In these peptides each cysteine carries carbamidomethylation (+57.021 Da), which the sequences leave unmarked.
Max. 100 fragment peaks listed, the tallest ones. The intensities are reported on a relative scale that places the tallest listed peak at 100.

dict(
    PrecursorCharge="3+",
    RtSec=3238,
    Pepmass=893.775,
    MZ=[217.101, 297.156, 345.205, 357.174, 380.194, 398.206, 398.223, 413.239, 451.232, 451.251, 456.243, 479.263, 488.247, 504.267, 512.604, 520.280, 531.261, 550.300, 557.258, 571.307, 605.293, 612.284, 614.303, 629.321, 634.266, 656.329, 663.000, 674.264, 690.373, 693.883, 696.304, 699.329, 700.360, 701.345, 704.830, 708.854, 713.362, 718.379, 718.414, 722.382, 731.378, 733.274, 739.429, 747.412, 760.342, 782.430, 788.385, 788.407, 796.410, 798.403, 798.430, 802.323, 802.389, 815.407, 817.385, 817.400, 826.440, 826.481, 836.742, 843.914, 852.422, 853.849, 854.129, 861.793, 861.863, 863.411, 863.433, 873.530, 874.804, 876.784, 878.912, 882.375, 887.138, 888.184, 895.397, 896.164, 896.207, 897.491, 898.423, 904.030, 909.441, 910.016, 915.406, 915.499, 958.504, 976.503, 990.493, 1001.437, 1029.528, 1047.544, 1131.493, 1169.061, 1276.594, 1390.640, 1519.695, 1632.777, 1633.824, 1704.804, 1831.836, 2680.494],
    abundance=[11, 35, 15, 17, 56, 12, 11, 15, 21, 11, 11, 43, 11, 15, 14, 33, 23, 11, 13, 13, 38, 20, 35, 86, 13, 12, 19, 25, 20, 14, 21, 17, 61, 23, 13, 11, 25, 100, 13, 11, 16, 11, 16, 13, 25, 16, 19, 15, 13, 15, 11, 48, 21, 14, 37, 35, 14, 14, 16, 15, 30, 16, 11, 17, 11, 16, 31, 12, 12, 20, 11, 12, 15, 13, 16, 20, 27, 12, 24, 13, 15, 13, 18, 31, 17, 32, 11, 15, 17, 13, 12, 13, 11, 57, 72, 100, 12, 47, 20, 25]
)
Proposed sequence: IENTFLSEDQVDQLALYAPQATVN
P(correct): 90%
Not ruled out: none close
Mods: none
Chemical formula: C118H183N29O42
Calculated monoisotopic mass: 2678.3075 Da
Matched intensity: 31%
Cleavages seen: 10 of 23
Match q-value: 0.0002
From protein: Aspartate carbamoyltransferase regulatory chain (pyrI, P0A7F5)
Residues: 61-84
Organism: Escherichia coli
Observed mass: 2678.303 Da
Order not fixed by the main ion series: I1-N3, T4-F5, S7-V11, D12-Q13, P19-N24
Peak labels: 1632.777 [b14+], 718.379 [b6+], 629.321 [y6+], 1519.695 [b13+], 700.360 [y7+], 605.293 [b5+], 297.156 [internal APQ], 976.503 [y9+], 863.433 [y8+], 701.345 [b6-NH3+], 788.385 [b7-NH3+], 958.504 [y9-H2O+], 357.174 [b3+], 1029.528 [y10-H2O+], 1047.544 [y10+], 398.206 [internal PQAT], 456.243 [internal VDQL], 1276.594 [b11+]

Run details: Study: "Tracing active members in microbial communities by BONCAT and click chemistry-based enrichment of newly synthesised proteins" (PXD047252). Species listed for the study: Saccharomyces cerevisiae and Escherichia coli str. K-12 substr. W3110. Sample details: extract: newly synthesised protein eluate (amino acid-blocked streptavidin beads). Digestion was done with trypsin. The spectra were recorded on Bruker Daltonics timsTOF series.